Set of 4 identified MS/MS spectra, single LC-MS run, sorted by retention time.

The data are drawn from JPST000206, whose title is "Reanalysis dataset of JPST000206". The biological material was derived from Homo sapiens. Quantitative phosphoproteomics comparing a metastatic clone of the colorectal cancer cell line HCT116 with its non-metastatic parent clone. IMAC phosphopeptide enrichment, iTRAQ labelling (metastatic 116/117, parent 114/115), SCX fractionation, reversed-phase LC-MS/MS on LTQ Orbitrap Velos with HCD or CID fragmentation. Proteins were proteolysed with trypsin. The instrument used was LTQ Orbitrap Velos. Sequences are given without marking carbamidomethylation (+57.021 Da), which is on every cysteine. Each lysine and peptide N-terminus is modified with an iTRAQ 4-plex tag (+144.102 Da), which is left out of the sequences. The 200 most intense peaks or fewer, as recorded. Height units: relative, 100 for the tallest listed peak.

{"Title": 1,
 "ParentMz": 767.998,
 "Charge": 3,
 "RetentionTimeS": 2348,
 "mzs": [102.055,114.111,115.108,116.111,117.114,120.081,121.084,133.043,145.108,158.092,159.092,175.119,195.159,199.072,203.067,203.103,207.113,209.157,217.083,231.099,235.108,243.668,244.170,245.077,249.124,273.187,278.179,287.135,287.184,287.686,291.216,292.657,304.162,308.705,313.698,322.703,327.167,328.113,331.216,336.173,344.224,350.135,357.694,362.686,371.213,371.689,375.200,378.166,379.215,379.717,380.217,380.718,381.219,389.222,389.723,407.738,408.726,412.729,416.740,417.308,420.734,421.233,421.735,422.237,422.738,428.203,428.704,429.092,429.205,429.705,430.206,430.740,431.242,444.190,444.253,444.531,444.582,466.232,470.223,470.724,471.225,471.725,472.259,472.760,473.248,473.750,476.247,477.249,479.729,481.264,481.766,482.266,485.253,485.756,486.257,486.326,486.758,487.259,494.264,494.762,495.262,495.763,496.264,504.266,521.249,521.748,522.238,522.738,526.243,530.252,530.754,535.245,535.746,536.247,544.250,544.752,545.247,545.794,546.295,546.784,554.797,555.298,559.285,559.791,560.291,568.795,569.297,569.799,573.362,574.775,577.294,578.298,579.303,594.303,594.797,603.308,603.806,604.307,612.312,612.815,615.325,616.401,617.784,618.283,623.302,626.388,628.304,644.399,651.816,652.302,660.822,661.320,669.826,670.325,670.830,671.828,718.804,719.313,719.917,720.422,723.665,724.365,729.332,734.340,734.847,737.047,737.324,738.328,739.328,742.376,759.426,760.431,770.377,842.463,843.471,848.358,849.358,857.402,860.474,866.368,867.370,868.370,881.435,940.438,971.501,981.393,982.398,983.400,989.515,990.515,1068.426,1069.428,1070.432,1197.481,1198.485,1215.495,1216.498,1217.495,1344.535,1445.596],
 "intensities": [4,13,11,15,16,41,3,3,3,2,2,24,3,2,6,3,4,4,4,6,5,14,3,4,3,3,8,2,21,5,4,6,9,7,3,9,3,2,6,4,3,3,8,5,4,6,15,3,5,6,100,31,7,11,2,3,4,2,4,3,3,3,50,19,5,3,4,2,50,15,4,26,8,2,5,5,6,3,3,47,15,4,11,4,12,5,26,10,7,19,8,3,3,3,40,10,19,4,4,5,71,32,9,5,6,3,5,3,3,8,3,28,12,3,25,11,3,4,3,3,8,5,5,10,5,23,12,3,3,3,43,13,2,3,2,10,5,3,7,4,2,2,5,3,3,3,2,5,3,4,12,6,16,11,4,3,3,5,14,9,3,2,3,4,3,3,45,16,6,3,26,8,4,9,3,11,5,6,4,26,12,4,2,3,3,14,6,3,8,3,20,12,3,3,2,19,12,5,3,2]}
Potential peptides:
#1 KS(ph)SADTEFSDECTTAER (firm, 98%)
Fragment ions:
102.055  Imm-E
114.111  tag reporter
115.108  tag reporter
116.111  tag reporter
117.114  tag reporter
120.081  Imm-F
121.084  Imm-F isotope
133.043  Imm-C(cam)
145.108  cleaved tag
158.092  y1-NH3
175.119  y1
199.072  internal DT-H2O
203.067  internal SD
203.103  internal TT
207.113  internal FS-CO
209.157  b1++
217.083  internal DT
231.099  internal TE
235.108  internal FS
243.668  b2-H3PO4++
244.170  b2-H3PO4++ isotope
245.077  internal DE
287.135  y2-NH3
287.184  b3-H3PO4++
287.686  b3-H3PO4++ isotope
292.657  b2++
304.162  y2
322.703  b4-H3PO4++
327.167  b3-H2O++
336.173  b3++
350.135  internal FSD
362.686  b4-H2O++
371.689  b4++
375.200  y3
378.166  internal TEF
380.217  b5-H3PO4++
380.718  b5-H3PO4++ isotope
381.219  b5-H3PO4++ 2nd isotope
417.308  b1
429.205  b5++
429.705  b5++ isotope
430.206  b5++ 2nd isotope
430.740  b6-H3PO4++
431.242  b6-H3PO4++ isotope
470.724  b6-H2O++
471.225  b6-H2O++ isotope
471.725  b6-H2O++ 2nd isotope
476.247  y4
477.249  y4 isotope
479.729  b6++
486.326  b2-H3PO4
495.262  b7-H3PO4++
495.763  b7-H3PO4++ isotope
496.264  b7-H3PO4++ 2nd isotope
535.245  b7-H2O++
535.746  b7-H2O++ isotope
536.247  b7-H2O++ 2nd isotope
544.250  b7++
544.752  b7++ isotope
545.247  b7++ 2nd isotope
559.285  y5-H2O
568.795  b8-H3PO4++
569.297  b8-H3PO4++ isotope
569.799  b8-H3PO4++ 2nd isotope
573.362  b3-H3PO4
577.294  y5
578.298  y5 isotope
579.303  y5 2nd isotope
612.312  b9-H3PO4++
612.815  b9-H3PO4++ isotope
617.784  b8++
618.283  b8++ isotope
644.399  b4-H3PO4
669.826  b10-H3PO4++
670.325  b10-H3PO4++ isotope
670.830  b10-H3PO4++ 2nd isotope
719.313  y6-H2O
724.365  b4-H2O
734.340  b11-H3PO4++
734.847  b11-H3PO4++ isotope
737.324  y6
738.328  y6 isotope
739.328  y6 2nd isotope
742.376  b4
759.426  b5-H3PO4
760.431  b5-H3PO4 isotope
848.358  y7-H2O
849.358  y7-H2O isotope
857.402  b5
860.474  b6-H3PO4
866.368  y7
867.370  y7 isotope
868.370  y7 2nd isotope
940.438  b6-H2O
981.393  y8
982.398  y8 isotope
983.400  y8 2nd isotope
989.515  b7-H3PO4
990.515  b7-H3PO4 isotope
1068.426  y9
1069.428  y9 isotope
1070.432  y9 2nd isotope
1197.481  y10-H2O
1198.485  y10-H2O isotope
1215.495  y10
1216.498  y10 isotope
1217.495  y10 2nd isotope
1344.535  y11
1445.596  y12

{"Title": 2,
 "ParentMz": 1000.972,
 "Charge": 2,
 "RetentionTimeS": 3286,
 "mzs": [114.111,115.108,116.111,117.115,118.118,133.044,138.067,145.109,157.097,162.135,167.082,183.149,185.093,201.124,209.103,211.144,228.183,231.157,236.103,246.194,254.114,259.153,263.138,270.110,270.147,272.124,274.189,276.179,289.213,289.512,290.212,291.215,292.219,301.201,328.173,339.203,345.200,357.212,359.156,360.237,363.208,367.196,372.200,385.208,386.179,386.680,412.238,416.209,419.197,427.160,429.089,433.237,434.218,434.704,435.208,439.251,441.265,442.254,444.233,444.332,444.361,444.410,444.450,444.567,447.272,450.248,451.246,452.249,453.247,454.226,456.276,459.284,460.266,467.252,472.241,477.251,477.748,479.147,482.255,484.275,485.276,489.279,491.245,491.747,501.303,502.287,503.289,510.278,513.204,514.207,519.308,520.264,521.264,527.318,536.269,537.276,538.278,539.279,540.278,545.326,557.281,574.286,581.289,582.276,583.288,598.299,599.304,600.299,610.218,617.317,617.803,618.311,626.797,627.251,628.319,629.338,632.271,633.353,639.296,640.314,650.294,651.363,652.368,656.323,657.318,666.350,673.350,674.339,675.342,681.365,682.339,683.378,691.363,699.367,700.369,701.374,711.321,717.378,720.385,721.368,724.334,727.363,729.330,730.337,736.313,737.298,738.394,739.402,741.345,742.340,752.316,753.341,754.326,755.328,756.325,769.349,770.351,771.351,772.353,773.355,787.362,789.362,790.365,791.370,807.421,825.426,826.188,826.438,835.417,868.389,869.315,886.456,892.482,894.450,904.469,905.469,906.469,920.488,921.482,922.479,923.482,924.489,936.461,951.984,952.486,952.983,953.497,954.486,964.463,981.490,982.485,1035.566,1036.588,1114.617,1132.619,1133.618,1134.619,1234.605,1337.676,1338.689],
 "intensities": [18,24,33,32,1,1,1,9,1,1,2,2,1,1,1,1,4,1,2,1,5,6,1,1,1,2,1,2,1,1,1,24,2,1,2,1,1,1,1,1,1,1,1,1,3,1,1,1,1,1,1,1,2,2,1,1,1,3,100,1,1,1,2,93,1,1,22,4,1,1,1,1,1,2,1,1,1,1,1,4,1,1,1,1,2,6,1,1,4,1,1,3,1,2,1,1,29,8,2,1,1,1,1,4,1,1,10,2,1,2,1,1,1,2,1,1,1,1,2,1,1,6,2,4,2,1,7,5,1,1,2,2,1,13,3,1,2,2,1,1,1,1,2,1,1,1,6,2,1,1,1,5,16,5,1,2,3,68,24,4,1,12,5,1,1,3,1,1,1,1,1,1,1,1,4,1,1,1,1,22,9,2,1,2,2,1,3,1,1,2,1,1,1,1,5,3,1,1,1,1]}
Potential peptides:
#1 NS(ph)RDGDPLPSSLSCK (firm, 99%)
Fragment ions:
114.111  tag reporter
115.108  tag reporter
116.111  tag reporter
117.115  tag reporter
118.118  tag reporter isotope
133.044  Imm-C(cam)
145.109  cleaved tag
157.097  internal PS-CO
167.082  internal PS-H2O
183.149  internal PL-CO
185.093  internal PS
201.124  internal SL
211.144  internal PL
231.157  a1
254.114  internal PSS-H2O
259.153  b1
270.110  internal GDP
272.124  internal PSS
274.189  y1-NH3
291.215  y1
292.219  y1 isotope
328.173  b2-H3PO4
385.208  internal LPSS
433.237  y2-H2O
434.218  y2-NH3
434.704  b7-H3PO4++
435.208  b7-H3PO4++ isotope
451.246  y2
452.249  y2 isotope
453.247  y2 2nd isotope
472.241  internal PSSLS
482.255  internal PLPSS
484.275  b3-H3PO4
485.276  b3-H3PO4 isotope
491.245  b8-H3PO4++
491.747  b8-H3PO4++ isotope
520.264  y3-H2O
521.264  y3-H2O isotope
538.278  y3
539.279  y3 isotope
540.278  y3 2nd isotope
583.288  b10-H3PO4++
599.304  b4-H3PO4
600.299  b4-H3PO4 isotope
632.271  internal PSSLSC
633.353  y4-H2O
651.363  y4
652.368  y4 isotope
656.323  b5-H3PO4
657.318  b5-H3PO4 isotope
720.385  y5-H2O
721.368  y5-NH3
738.394  y5
739.402  y5 isotope
771.351  b6-H3PO4
772.353  b6-H3PO4 isotope
773.355  b6-H3PO4 2nd isotope
807.421  y6-H2O
825.426  y6
826.438  y6 isotope
904.469  y7-H2O
905.469  y7-H2O isotope
906.469  y7-H2O 2nd isotope
922.479  y7
923.482  y7 isotope
924.489  y7 2nd isotope
951.984  precursor-H3PO4++
952.486  precursor-H3PO4++ isotope
952.983  precursor-H3PO4++ 2nd isotope
981.490  b8-H3PO4
982.485  b8-H3PO4 isotope
1035.566  y8
1132.619  y9
1133.618  y9 isotope
1134.619  y9 2nd isotope

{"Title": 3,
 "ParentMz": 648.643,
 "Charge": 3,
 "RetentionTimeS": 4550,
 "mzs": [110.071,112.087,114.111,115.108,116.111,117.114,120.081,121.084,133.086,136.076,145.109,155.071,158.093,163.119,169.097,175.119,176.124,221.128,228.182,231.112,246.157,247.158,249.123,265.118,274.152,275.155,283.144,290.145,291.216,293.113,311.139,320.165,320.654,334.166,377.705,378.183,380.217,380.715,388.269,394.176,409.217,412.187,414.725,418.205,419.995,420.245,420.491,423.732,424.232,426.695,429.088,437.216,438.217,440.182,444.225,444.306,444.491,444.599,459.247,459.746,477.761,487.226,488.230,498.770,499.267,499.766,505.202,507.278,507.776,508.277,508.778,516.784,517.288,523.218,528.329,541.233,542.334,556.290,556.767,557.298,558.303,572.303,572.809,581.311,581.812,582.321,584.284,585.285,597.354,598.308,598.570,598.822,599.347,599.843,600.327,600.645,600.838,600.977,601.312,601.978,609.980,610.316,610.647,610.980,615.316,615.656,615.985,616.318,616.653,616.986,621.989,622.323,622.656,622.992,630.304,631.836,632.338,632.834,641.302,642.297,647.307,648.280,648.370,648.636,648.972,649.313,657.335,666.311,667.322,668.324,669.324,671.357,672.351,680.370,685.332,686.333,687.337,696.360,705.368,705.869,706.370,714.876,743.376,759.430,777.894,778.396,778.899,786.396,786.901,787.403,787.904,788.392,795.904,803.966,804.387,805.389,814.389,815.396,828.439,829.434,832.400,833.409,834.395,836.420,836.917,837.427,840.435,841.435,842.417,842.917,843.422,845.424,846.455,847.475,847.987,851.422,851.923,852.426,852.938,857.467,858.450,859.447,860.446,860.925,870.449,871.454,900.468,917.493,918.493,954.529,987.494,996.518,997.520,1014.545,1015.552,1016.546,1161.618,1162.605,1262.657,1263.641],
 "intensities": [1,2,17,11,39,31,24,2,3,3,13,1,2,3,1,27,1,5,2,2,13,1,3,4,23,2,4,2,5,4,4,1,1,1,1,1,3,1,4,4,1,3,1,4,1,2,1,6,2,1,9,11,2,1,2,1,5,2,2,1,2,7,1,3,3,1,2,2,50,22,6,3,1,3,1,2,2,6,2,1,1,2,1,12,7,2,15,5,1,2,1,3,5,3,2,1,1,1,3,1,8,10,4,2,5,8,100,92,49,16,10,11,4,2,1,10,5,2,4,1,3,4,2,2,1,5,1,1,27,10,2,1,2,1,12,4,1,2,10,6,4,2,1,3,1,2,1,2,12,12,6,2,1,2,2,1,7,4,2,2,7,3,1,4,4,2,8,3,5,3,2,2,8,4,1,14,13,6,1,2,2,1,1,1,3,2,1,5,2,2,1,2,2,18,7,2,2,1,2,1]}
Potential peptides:
#1 EYFTFPASKS(ph)QDR (firm, 98%)
Fragment ions:
112.087  Imm-R-NH3
114.111  tag reporter
115.108  tag reporter
116.111  tag reporter
117.114  tag reporter
120.081  Imm-F
121.084  Imm-F isotope
136.076  Imm-Y
145.109  cleaved tag
158.093  y1-NH3
169.097  internal PA
175.119  y1
176.124  y1 isotope
221.128  internal FT-CO
231.112  internal FT-H2O
246.157  a1
247.158  a1 isotope
249.123  internal FT
274.152  b1
275.155  b1 isotope
283.144  internal YF-CO
290.145  y2
311.139  internal YF
380.217  y5-H3PO4++
380.715  y5-H3PO4++ isotope
394.176  internal YFT-H2O
409.217  a2
412.187  internal YFT
418.205  y3
423.732  y6-H3PO4++
424.232  y6-H3PO4++ isotope
437.216  b2
438.217  b2 isotope
459.247  y7-H3PO4++
459.746  y7-H3PO4++ isotope
487.226  y4-H3PO4
488.230  y4-H3PO4 isotope
507.776  y8-H3PO4++
508.277  y8-H3PO4++ isotope
508.778  y8-H3PO4++ 2nd isotope
528.329  internal PASK
556.290  a3
556.767  y8++
557.298  a3 isotope
581.311  y9-H3PO4++
581.812  y9-H3PO4++ isotope
582.321  y9-H3PO4++ 2nd isotope
584.284  b3
585.285  b3 isotope
615.985  precursor-H3PO4+++
616.318  precursor-H3PO4+++ isotope
616.653  precursor-H3PO4+++ 2nd isotope
616.986  precursor-H3PO4+++ 3rd isotope
630.304  y9++
631.836  y10-H3PO4++
632.338  y10-H3PO4++ isotope
632.834  y10-H3PO4++ 2nd isotope
648.636  precursor+++
648.972  precursor+++ isotope
657.335  a4
667.322  b4-H2O
668.324  b4-H2O isotope
669.324  b4-H2O 2nd isotope
671.357  b9-H2O++
680.370  b9++
685.332  b4
686.333  b4 isotope
687.337  b4 2nd isotope
705.368  y11-H3PO4++
705.869  y11-H3PO4++ isotope
706.370  y11-H3PO4++ 2nd isotope
714.876  b10-H3PO4++
759.430  y5-H3PO4
786.901  y12-H3PO4++
787.403  y12-H3PO4++ isotope
787.904  y12-H3PO4++ 2nd isotope
788.392  y12-H3PO4++ 3rd isotope
814.389  b5-H2O
815.396  b5-H2O isotope
832.400  b5
833.409  b5 isotope
836.420  b12-H3PO4++
836.917  b12-H3PO4++ isotope
837.427  b12-H3PO4++ 2nd isotope
846.455  y6-H3PO4
917.493  y7-H3PO4
918.493  y7-H3PO4 isotope
1014.545  y8-H3PO4
1015.552  y8-H3PO4 isotope
1016.546  y8-H3PO4 2nd isotope
1161.618  y9-H3PO4
1162.605  y9-H3PO4 isotope
1262.657  y10-H3PO4
1263.641  y10-H3PO4 isotope

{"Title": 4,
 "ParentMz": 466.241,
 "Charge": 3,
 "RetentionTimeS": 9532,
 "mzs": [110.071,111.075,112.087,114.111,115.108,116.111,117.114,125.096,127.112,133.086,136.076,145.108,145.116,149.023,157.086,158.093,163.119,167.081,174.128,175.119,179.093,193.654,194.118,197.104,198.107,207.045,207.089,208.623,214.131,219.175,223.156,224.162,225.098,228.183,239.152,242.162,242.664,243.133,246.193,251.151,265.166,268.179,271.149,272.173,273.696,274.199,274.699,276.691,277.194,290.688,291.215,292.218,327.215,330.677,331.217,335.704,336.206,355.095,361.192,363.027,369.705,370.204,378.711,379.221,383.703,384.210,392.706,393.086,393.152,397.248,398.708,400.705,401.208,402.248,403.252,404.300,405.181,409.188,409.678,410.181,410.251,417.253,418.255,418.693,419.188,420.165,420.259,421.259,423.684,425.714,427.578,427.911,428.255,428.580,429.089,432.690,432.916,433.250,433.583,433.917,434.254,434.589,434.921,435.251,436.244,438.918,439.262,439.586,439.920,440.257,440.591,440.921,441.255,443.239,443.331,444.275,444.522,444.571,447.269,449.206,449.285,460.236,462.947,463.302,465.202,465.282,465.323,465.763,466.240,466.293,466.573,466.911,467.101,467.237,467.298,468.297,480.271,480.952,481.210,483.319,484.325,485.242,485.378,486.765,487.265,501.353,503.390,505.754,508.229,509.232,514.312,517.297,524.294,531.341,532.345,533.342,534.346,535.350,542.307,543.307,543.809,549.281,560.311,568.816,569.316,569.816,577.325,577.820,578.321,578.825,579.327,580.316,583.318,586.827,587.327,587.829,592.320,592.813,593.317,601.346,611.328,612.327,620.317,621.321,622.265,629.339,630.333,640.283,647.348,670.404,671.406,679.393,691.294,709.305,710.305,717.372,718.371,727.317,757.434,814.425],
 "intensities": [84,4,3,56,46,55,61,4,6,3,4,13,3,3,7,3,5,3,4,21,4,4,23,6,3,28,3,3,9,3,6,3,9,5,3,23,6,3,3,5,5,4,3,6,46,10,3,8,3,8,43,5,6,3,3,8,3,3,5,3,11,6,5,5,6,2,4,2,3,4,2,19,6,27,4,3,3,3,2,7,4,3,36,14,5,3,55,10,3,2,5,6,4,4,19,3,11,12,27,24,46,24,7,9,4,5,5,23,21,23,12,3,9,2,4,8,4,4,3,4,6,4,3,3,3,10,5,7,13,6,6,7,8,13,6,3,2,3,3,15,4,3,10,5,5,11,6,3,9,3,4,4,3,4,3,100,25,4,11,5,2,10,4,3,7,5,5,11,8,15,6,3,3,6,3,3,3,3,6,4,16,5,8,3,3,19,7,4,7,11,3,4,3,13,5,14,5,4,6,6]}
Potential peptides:
#1 S(ph)LTNSHLEK (good, 95%)
Fragment ions:
110.071  Imm-H
111.075  Imm-H isotope
114.111  tag reporter
115.108  tag reporter
116.111  tag reporter
117.114  tag reporter
145.108  cleaved tag
291.215  y1
292.218  y1 isotope
327.215  b2-H3PO4
335.704  y4++
336.206  y4++ isotope
379.221  y5++
383.703  b6-H3PO4++
384.210  b6-H3PO4++ isotope
402.248  y2-H2O
403.252  y2-H2O isotope
420.259  y2
421.259  y2 isotope
423.684  b6-H2O++
432.690  b6++
433.583  precursor-H3PO4+++
433.917  precursor-H3PO4+++ isotope
436.244  y6++
460.236  precursor-H2O+++
466.240  precursor+++
466.573  precursor+++ isotope
466.911  precursor+++ 2nd isotope
486.765  y7++
487.265  y7++ isotope
508.229  b3-H2O
509.232  b3-H2O isotope
533.342  y3
534.346  y3 isotope
535.350  y3 2nd isotope
542.307  b4-H3PO4
543.307  b4-H3PO4 isotope
629.339  b5-H3PO4
630.333  b5-H3PO4 isotope
640.283  b4
670.404  y4
671.406  y4 isotope
709.305  b5-H2O
710.305  b5-H2O isotope
727.317  b5
757.434  y5